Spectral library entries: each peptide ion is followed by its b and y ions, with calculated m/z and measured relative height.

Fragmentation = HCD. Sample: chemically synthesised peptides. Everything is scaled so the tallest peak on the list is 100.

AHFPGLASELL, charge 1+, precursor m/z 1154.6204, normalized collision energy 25
209.1033;3 <b2>
356.1717;11 <b3>
510.2459;3 <b5>
623.3300;14 <b6>
694.3671;22 <b7>
781.3992;9 <b8>
799.4560;100 <y8>
910.4418;22 <b9>
946.5244;45 <y9>
1023.5258;36 <b10>
1083.5834;3 <y10>

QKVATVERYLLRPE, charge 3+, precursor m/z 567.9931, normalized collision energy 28
148.0604;1 <y1>
245.1132;4 <y2>
257.1608;1 <b2>
356.2292;4 <b3>
401.2143;1 <y3>
427.2664;1 <b4>
473.7771;5 <y7(2+)>
514.2984;4 <y4>
538.2984;6 <y8(2+)>
587.8326;14 <y9(2+)>
627.3824;1 <y5>
638.3564;32 <y10(2+)>
673.8750;73 <y11(2+)>
723.4092;100 <y12(2+)>
729.4330;1 <b12(2+)>
787.4567;4 <y13(2+)>
790.4457;1 <y6>

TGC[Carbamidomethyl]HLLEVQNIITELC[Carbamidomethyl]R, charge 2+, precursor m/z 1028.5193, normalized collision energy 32
175.1190;27 <y1>
319.1071;9 <b3>
335.1496;10 <y2>
448.2337;18 <y3>
456.1660;53 <b4>
569.2501;100 <b5>
577.2762;17 <y4>
678.3239;34 <y5>
682.3341;68 <b6>
791.4080;49 <y6>
811.3767;59 <b7>
869.4694;25 <y14(2+)>
904.4921;19 <y7>
910.4451;29 <b8>
949.4847;10 <y15(2+)>
1018.5350;34 <y8>
1146.5936;66 <y9>
1245.6620;48 <y10>
1265.6307;12 <b11>
1374.7046;90 <y11>
1487.7887;92 <y12>
1600.8727;36 <y13>

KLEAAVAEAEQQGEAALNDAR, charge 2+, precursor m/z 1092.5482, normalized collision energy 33
175.1190;10 <y1>
242.1863;11 <b2>
246.1561;87 <y2>
361.1830;5 <y3>
371.2289;15 <b3>
442.2660;19 <b4>
475.2259;9 <y4>
513.3031;35 <b5>
588.3100;17 <y5>
612.3715;39 <b6>
659.3471;17 <y6>
683.4086;24 <b7>
730.3842;23 <y7>
812.4512;16 <b8>
859.4268;7 <y8>
883.4883;14 <b9>
916.4483;42 <y9>
1012.5309;16 <b10>
1044.5068;22 <y10>
1140.5895;6 <b11>
1172.5654;34 <y11>
1301.6080;35 <y12>
1372.6451;66 <y13>
1501.6877;60 <y14>
1572.7249;100 <y15>
1671.7932;31 <y16>
1742.8303;19 <y17>
1813.8676;10 <y18>

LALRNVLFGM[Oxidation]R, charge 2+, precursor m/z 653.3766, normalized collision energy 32
175.1190;100 <y1>
185.1284;37 <b2>
379.1758;10 <y3>
454.3136;25 <b4>
526.2442;19 <y4>
561.3160;7 <y9(2+)>
639.3283;22 <y5>
667.4250;20 <b6>
738.3967;11 <y6>
780.5090;55 <b7>
852.4396;25 <y7>
927.5775;49 <b8>
984.5989;27 <b9>
1131.6343;18 <b10>

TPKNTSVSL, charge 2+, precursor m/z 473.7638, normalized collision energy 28
132.1019;33 <y1>
199.1077;3 <b2>
219.1339;100 <y2>
315.1663;6 <b6(2+)>
318.2024;3 <y3>
327.2027;2 <b3>
364.7005;2 <b7(2+)>
408.2165;9 <b8(2+)>
423.2400;7 <y8(2+)>
441.2456;3 <b4>
542.2933;4 <b5>
629.3253;26 <b6>
728.3937;69 <b7>
748.4199;4 <y7>
815.4258;19 <b8>
845.4727;3 <y8>

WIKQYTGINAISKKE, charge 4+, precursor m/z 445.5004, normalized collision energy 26
148.0604;27 <y1>
246.1448;5 <y4(2+)>
276.1554;25 <y2>
278.6657;3 <b4(2+)>
300.1707;8 <b2>
302.6869;9 <y5(2+)>
338.2054;9 <y6(2+)>
354.2047;9 <y10(3+)>
360.1974;2 <b5(2+)>
395.2269;32 <y7(2+)>
404.2504;7 <y3>
410.7213;5 <b6(2+)>
428.2656;3 <b3>
439.2320;35 <b7(2+)>
451.2454;5 <y12(3+)>
451.7689;10 <y8(2+)>
480.2797;100 <y9(2+)>
491.2824;88 <y4>
493.9437;38 <y13(3+)>
495.7740;7 <b8(2+)>
530.8035;64 <y10(2+)>
531.6384;54 <y14(3+)>
544.6471;6 <b14(3+)>
552.7955;15 <b9(2+)>
588.3140;13 <b10(2+)>
604.3665;28 <y5>
612.3351;22 <y11(2+)>
675.4036;14 <y6>
676.3644;31 <y12(2+)>
719.3875;5 <b5>
740.4119;5 <y13(2+)>
789.4465;16 <y7>
877.4567;4 <b7>

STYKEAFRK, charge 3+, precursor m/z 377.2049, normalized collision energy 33
147.1128;37 <y1>
189.0870;5 <b2>
303.2139;6 <y2>
325.6847;4 <y5(2+)>
389.7321;27 <y6(2+)>
450.2823;16 <y3>
471.2638;13 <y7(2+)>
521.3195;41 <y4>
650.3621;100 <y5>
778.4570;30 <y6>

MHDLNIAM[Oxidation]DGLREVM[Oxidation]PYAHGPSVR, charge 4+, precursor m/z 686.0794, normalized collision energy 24
175.1190;7 <y1>
269.1067;100 <b2>
326.6799;20 <y6(2+)>
362.1985;5 <y7(2+)>
384.1336;29 <b3>
458.2722;8 <y4>
492.2565;10 <y9(2+)>
497.2177;9 <b4>
515.2936;28 <y5>
562.2911;31 <y15(3+)>
565.7742;5 <y10(2+)>
586.9373;4 <b15(3+)>
611.2606;6 <b5>
649.6452;3 <y17(3+)>
652.3525;23 <y6>
673.3243;22 <y18(3+)>
692.3290;2 <b12(2+)>
711.0190;5 <y19(3+)>
723.3896;15 <y7>
743.0079;8 <b19(3+)>
749.0333;28 <y20(3+)>
786.7280;22 <y21(3+)>
795.3818;6 <b7>
806.3845;7 <b14(2+)>
814.4223;6 <y14(2+)>
825.0703;91 <y22(3+)>
842.9330;7 <y15(2+)>
870.7566;11 <y23(3+)>
879.9022;18 <b15(2+)>
886.4530;4 <y8>
900.4465;5 <y16(2+)>
973.9642;4 <y17(2+)>
983.5057;11 <y9>
1009.4828;11 <y18(2+)>
1009.9603;11 <b17(2+)>
1045.4789;6 <b18(2+)>
1057.4441;7 <b9>

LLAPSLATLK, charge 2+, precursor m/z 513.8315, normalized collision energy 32
147.1128;17 <y1>
227.1754;100 <b2>
260.1969;5 <y2>
298.2125;16 <b3>
361.2445;7 <y3>
365.2289;58 <y7(2+)>
400.7475;15 <y8(2+)>
432.2816;8 <y4>
632.3978;15 <y6>
666.4185;5 <b7>
729.4505;92 <y7>
800.4876;91 <y8>
913.5717;14 <y9>